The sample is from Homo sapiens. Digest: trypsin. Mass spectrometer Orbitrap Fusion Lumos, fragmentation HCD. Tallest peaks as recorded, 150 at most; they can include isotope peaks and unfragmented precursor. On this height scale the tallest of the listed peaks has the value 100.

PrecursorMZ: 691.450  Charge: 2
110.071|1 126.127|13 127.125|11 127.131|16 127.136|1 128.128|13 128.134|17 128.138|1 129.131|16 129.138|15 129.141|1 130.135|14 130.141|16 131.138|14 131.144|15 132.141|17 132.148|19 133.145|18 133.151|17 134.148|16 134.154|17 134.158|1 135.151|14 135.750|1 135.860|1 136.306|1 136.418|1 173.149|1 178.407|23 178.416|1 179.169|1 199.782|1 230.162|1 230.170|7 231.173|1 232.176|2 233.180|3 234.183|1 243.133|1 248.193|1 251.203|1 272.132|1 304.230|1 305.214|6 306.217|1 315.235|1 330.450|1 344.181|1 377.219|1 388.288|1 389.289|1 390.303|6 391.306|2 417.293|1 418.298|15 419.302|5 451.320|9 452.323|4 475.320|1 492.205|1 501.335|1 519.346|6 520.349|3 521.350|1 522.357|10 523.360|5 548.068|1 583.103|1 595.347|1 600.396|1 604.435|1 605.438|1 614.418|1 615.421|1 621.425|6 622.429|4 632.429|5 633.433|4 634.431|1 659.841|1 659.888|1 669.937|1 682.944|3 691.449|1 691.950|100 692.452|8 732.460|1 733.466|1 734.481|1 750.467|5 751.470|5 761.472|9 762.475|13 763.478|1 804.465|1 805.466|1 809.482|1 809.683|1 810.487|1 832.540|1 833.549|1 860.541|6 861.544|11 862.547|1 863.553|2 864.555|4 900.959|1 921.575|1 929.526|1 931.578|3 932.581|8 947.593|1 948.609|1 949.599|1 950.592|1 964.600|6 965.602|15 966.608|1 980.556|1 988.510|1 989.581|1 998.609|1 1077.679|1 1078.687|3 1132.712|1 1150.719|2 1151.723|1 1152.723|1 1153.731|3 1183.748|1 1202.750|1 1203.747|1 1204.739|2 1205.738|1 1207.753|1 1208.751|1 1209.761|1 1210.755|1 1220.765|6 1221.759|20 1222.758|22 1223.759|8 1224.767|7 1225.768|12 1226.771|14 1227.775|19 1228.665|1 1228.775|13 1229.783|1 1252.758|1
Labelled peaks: 126.127: tag reporter; 127.125: tag reporter; 127.131: tag reporter; 127.136: tag reporter; 128.128: tag reporter; 128.134: tag reporter; 128.138: tag reporter; 129.131: tag reporter; 129.138: tag reporter; 129.141: tag reporter; 130.135: tag reporter; 130.141: tag reporter; 131.138: tag reporter; 131.144: tag reporter; 132.141: tag reporter; 132.148: tag reporter; 133.145: tag reporter; 133.151: tag reporter; 134.148: tag reporter; 134.154: tag reporter; 134.158: tag reporter; 135.151: tag reporter; 305.214: cleaved tag; 306.217: cleaved tag isotope; 344.181: internal TLE; 390.303: a1; 391.306: a1 isotope; 418.298: b1; 419.302: b1 isotope; 451.320: y1; 452.323: y1 isotope; 501.335: b2-H2O; 519.346: b2; 520.349: b2 isotope; 521.350: b2 2nd isotope; 522.357: y2; 523.360: y2 isotope; 604.435: a3; 605.438: a3 isotope; 614.418: b3-H2O; 615.421: b3-H2O isotope; 621.425: y3; 622.429: y3 isotope; 632.429: b3; 633.433: b3 isotope; 634.431: b3 2nd isotope; 691.449: p++; 732.460: y4-H2O; 750.467: y4; 761.472: b4; 832.540: a5; 860.541: b5; 863.553: y5; 931.578: b6; 964.600: y6
Match: (tmtpro)-ITLEVAK(tmtpro)
Confidence in the match: 0.99
Modifications: a TMTpro tag on the N-terminus and a TMTpro tag on K7
Calculated monoisotopic mass: 1380.8837 Da
Matched intensity: 52%
Backbone bonds with an ion: 6 of 6
Protein match: V-type proton ATPase catalytic subunit A (ATP6V1A, P38606)
Protein's organism: Homo sapiens
Order taken from the database: none